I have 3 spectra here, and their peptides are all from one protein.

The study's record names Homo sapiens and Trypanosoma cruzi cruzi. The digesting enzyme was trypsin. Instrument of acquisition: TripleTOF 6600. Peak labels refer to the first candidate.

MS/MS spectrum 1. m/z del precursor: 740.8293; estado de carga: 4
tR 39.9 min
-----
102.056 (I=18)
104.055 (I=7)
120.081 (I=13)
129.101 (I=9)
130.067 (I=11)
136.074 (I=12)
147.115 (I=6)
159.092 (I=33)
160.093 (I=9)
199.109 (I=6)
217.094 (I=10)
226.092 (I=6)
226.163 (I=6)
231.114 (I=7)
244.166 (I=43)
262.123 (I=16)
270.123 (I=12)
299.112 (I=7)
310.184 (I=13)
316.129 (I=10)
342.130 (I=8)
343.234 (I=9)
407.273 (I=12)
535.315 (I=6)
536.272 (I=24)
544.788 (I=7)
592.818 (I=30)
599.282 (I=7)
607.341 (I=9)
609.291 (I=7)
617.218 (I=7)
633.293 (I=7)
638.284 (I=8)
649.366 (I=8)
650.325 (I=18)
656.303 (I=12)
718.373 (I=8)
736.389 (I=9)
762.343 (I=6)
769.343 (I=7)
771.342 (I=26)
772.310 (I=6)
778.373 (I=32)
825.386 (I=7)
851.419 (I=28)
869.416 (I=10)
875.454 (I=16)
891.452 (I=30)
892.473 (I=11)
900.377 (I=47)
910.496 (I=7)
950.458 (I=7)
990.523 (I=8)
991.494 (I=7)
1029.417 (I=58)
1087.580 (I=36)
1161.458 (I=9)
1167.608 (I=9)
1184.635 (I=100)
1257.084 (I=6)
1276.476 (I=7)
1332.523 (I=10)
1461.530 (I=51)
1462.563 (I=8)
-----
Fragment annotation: 102.056 -> immonium E, 104.055 -> immonium M, 136.074 -> immonium Y, 147.115 -> y1, 159.092 -> immonium W, 316.129 -> internal-EW, 342.130 -> internal-PED, 536.272 -> y4, 592.818 -> y10++, 633.293 -> y5-NH3, 638.284 -> b5-H2O, 649.366 -> internal-PPVIQN, 650.325 -> y5, 656.303 -> b5, 771.342 -> b6, 778.373 -> y6, 891.452 -> y7, 900.377 -> b7, 990.523 -> y8, 1029.417 -> b8, 1087.580 -> y9, 1167.608 -> y10-NH3, 1184.635 -> y10, 1332.523 -> b11, 1461.530 -> b12
First choice: KPEDWDEEMDGEWEPPVIQNPEYK (near certain)

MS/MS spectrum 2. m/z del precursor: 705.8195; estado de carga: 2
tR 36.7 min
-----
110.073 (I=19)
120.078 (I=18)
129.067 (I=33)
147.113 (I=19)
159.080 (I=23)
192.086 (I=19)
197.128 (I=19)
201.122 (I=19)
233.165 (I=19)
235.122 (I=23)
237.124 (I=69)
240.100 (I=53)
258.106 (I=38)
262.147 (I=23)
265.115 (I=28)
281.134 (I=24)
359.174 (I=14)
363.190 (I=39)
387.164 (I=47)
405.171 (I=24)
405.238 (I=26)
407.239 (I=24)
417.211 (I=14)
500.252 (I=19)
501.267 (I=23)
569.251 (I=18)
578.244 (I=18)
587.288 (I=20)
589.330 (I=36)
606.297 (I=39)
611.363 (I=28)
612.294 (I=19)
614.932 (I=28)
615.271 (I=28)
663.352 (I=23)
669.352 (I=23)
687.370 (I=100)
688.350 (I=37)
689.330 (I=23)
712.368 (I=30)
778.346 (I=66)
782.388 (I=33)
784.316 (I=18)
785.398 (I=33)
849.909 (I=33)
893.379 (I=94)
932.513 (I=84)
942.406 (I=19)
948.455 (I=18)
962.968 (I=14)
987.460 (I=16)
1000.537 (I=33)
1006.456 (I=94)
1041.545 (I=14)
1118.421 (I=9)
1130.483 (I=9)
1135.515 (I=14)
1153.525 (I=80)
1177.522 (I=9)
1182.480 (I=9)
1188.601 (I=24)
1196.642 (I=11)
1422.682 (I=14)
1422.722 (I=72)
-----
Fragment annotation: 240.100 -> b2-H2O, 258.106 -> b2, 262.147 -> y2, 387.164 -> b3-H2O, 405.171 -> b3, 500.252 -> b4-H2O, 606.297 -> y5, 615.271 -> b5-H2O, 778.346 -> y7, 893.379 -> y8, 1006.456 -> y9, 1135.515 -> y10-H2O, 1153.525 -> y10
First choice: EQFLDGDGWTSR (near certain)

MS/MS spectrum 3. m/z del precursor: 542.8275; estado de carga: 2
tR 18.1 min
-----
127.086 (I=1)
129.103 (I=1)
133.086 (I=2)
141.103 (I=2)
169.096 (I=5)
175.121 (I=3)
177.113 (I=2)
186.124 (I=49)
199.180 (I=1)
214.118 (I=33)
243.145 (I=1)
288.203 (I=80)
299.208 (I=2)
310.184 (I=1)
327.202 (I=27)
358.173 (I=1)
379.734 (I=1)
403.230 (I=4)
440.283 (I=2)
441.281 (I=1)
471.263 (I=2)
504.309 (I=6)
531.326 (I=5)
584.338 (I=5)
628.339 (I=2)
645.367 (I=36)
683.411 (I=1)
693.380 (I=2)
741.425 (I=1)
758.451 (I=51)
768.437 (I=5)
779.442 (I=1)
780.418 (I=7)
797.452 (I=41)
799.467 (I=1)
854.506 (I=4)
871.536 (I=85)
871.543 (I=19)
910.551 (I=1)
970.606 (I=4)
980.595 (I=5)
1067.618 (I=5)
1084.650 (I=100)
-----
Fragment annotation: 175.121 -> y1, 186.124 -> a2, 214.118 -> b2, 243.145 -> internal-NK, 288.203 -> y2, 299.208 -> a3, 327.202 -> b3, 358.173 -> internal-NKD, 379.734 -> y6++, 403.230 -> y3, 440.283 -> b4, 531.326 -> y4, 628.339 -> y5-NH3, 645.367 -> y5, 741.425 -> y6-NH3, 758.451 -> y6, 779.442 -> b7-H2O, 780.418 -> b7-NH3, 797.452 -> b7, 854.506 -> y7-NH3, 871.536 -> y7, 970.606 -> y8, 1084.650 -> parent
First choice: NVLINKDIR (near certain)

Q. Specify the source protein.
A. Calreticulin (CALR, P27797, Homo sapiens).

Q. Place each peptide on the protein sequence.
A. EQFLDGDGWTSR (25-36), NVLINKDIR (154-162), KPEDWDEEMDGEWEPPVIQNPEYK (249-272).

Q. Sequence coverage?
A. Sequence coverage: 45/417 residues, 11%.